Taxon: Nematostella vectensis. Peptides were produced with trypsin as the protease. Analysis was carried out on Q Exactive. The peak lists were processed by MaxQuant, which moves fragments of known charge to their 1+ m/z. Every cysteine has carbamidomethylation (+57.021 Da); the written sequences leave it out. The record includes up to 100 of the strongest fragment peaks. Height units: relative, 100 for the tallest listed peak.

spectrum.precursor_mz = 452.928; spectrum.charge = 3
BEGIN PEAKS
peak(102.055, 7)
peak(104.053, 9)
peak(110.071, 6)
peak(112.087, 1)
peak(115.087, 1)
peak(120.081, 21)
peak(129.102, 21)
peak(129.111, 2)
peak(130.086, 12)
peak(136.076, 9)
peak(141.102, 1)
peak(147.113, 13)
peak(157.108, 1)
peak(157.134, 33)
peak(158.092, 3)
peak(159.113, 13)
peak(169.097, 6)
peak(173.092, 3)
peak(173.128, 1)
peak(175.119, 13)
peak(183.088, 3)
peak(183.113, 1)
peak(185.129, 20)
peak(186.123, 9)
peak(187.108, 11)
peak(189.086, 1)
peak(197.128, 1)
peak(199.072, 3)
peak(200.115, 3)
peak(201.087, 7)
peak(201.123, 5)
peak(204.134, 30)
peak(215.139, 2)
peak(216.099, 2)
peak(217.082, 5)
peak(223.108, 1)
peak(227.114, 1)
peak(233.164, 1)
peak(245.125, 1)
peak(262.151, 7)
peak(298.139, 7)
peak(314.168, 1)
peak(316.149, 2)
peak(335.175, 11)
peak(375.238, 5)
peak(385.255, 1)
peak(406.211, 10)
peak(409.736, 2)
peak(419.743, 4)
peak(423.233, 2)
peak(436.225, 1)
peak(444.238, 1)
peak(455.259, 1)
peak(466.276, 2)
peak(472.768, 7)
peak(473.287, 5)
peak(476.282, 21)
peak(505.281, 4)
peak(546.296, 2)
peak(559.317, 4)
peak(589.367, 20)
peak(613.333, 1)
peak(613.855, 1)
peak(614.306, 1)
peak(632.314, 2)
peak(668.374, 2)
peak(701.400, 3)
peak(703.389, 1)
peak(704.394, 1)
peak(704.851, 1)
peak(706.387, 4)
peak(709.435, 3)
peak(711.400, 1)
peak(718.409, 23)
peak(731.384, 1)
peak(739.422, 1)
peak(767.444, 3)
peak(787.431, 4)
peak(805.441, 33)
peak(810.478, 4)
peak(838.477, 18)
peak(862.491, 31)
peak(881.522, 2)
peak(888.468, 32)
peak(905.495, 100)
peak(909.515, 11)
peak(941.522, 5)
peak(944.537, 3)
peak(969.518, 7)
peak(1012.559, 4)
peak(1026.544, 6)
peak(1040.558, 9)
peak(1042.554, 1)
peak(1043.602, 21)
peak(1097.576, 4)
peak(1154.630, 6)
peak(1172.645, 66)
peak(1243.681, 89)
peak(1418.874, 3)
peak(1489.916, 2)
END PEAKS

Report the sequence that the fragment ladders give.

The neutral mass of the precursor (m/z 452.928, 3+) is 1355.762 Da.

The y ions, taken from the C-terminus, build up from water plus a proton (19.018):
y1 147.113: +128.095 = K
y2 204.134: +57.021 = G
y3 335.175: +131.041 = M
y4 406.211: +71.036 = A
y5 505.281: +99.070 = V
y7 701.400: +196.119 = a gap consistent with P + V
y9 944.537: +243.137 = a gap consistent with D + K, or R + S
y10 1043.602: +99.065 = V
y11 1172.645: +129.043 = E
y12 1243.681: +71.036 = A
Spacing between the final y ion and MH+: 113.09 = L/I

The b series is read from the N-terminus and starts from a proton (1.007):
b2 185.129: +184.122 = a gap consistent with A + L/I
b3 314.168: +129.039 = E

Putting the steps together: LAEV[gap 243.137][gap 196.119]VAMGK. This is not a full sequence. I and L are not distinguished.

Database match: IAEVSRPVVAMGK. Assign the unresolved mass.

243.137: SR, 243.133 by calculation
196.119: PV, 196.121 by calculation
Peptide mass: 1355.760 Da (calculated).

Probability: 99%
What each peak is: {"y12": 1243.681, "y11": 1172.645, "a2": 157.134, "y2": 204.134, "y10": 1043.602, "b9^2+": 476.282, "y1-H2O": 129.102, "b2": 185.129, "y1": 147.113, "y1-NH3": 130.086, "y2-NH3": 187.108, "y3": 335.175, "y4": 406.211, "y2-H2O": 186.123, "M immonium": 104.053, "int EVS-H2O": 298.139, "y9^2+": 472.768, "E immonium": 102.055, "int AE": 201.087, "y11-H2O": 1154.630, "y5": 505.281, "y7": 701.400, "int AE-CO": 173.092, "y9": 944.537, "int EVS": 316.149, "b3": 314.168, "R-NH3 immonium": 112.087, "y12-H2O^2+": 613.333, "int PV": 197.128}